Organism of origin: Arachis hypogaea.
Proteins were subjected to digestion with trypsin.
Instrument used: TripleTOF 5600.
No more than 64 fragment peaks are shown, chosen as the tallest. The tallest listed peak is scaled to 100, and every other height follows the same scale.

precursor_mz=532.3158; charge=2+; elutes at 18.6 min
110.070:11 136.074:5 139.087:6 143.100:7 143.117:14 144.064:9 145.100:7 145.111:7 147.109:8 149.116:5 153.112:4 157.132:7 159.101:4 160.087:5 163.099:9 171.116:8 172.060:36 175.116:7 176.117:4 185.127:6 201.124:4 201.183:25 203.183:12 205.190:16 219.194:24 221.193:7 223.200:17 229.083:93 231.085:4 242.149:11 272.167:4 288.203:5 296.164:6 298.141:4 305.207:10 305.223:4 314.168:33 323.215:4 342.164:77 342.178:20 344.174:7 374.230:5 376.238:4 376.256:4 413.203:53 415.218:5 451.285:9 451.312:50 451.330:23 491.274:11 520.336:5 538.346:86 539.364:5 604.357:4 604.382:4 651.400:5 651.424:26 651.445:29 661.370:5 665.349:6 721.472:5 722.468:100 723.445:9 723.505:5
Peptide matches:
- [Acetyl]-EGIALSK[iTRAQ8plex]	0.55
- [Acetyl]-EGIASLK[iTRAQ8plex]	0.20
- something else	0.25
The order of two neighbouring residues is in doubt.
Measured neutral mass: 1062.617 Da
Annotated peaks (best match): 144.06 (a1+), 157.13 (IA-CO internal), 172.06 (b1+), 185.13 (IA internal), 201.12 (LS internal), 229.08 (b2+), 242.15 (GIA internal), 314.17 (a3+), 342.16 (b3+), 413.20 (b4+), 451.31 (y1+), 520.34 (y2-H2O+), 538.35 (y2+), 651.42 (y3+), 722.47 (y4+)